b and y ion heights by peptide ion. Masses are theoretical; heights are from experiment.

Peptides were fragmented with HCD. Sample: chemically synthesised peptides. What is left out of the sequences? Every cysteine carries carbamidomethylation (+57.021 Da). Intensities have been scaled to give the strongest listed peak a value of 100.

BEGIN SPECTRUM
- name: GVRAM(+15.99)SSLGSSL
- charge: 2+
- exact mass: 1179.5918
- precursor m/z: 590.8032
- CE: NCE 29
mass/charge  Rel. Int.    assignment
--------------------------------------
132.102      31           y1
157.097      4            b2
219.134      100          y2
306.166      14           y3
313.198      12           b3
353.171      3            b7++
363.187      9            y4
384.235      4            b4
409.713      7            b8++
438.224      14           b9++
476.271      9            y5
481.740      10           b10++
525.256      11           b11++
531.271      18           b5
563.304      4            y6
618.303      13           b6
705.335      29           b7
818.419      67           b8
875.440      58           b9
962.472      62           b10
1024.509     5            y10
1049.504     22           b11
END SPECTRUM

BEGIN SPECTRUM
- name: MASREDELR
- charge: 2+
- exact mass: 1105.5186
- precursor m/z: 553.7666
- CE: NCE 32
mass/charge  Rel. Int.    assignment
--------------------------------------
175.119      57           y1
203.085      14           b2
288.203      100          y2
417.246      36           y3
446.218      4            b4
452.728      9            y7++
532.273      15           y4
661.315      14           y5
690.288      59           b6
819.330      79           b7
932.414      20           b8
END SPECTRUM

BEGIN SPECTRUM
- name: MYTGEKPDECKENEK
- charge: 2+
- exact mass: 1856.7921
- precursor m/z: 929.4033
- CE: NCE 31
mass/charge  Rel. Int.    assignment
--------------------------------------
147.113      5            y1
276.155      5            y2
295.111      21           b2
390.198      17           y3
396.159      9            b3
453.180      4            b4
519.241      13           y4
574.748      2            y9++
582.223      15           b5
638.796      10           y10++
647.336      8            y5
703.317      2            y11++
710.318      7            b6
731.828      13           y12++
734.808      5            b12++
782.351      47           y13++
791.829      8            b13++
807.367      12           y6
807.371      12           b7
856.351      16           b14++
863.883      12           y14++
922.398      10           b8
936.409      15           y7
1051.436     9            y8
1051.440     9            b9
1148.489     100          y9
1211.471     3            b10
1276.584     19           y10
1339.566     7            b11
1405.626     3            y11
1462.648     10           y12
1468.608     6            b12
1563.696     11           y13
1582.651     3            b13
END SPECTRUM